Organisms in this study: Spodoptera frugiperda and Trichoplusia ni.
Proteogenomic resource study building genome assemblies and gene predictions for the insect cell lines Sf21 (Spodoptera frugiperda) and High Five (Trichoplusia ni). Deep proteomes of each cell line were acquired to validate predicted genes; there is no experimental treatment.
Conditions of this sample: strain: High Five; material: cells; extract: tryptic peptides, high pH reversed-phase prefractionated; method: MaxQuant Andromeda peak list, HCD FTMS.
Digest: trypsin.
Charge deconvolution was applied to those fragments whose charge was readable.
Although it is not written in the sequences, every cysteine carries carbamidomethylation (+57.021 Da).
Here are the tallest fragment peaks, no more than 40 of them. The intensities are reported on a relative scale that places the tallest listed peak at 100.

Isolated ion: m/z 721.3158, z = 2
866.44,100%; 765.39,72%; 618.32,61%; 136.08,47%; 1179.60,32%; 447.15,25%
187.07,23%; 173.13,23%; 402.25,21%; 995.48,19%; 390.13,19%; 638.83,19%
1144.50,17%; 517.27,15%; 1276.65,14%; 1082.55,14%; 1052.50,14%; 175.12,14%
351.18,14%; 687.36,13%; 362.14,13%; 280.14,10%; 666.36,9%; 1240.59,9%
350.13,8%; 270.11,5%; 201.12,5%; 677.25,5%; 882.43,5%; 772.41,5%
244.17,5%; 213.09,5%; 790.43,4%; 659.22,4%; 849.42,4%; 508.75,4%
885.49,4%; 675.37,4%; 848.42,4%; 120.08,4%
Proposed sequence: (pyro)-QDYGETFTDNIR
Confidence: 99%
Modified residues: cyclisation to pyroglutamate on the N-terminus | Error: +0.9 ppm | Matched intensity: 68% | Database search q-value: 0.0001 | Protein: Protein misato (LOC113502532, A0A7E5WIH3) | Protein positions: 172-183 | Taxon: Trichoplusia ni | Observed mass: 1440.617 Da
Interpreted peaks: 120.08 is Imm-F | 136.08 is Imm-Y | 175.12 is y1+ | 187.07 is int(GE) | 350.13 is int(YGE) | 362.14 is a3+ | 390.13 is b3+ | 402.25 is y3+ | 447.15 is b4+ | 517.27 is y4+ | 618.32 is y5+ | 677.25 is b6+ | 765.39 is y6+ | 848.42 is y7-H2O+ | 849.42 is y7-NH3+ | 866.44 is y7+ | 995.48 is y8+ | 1052.50 is y9+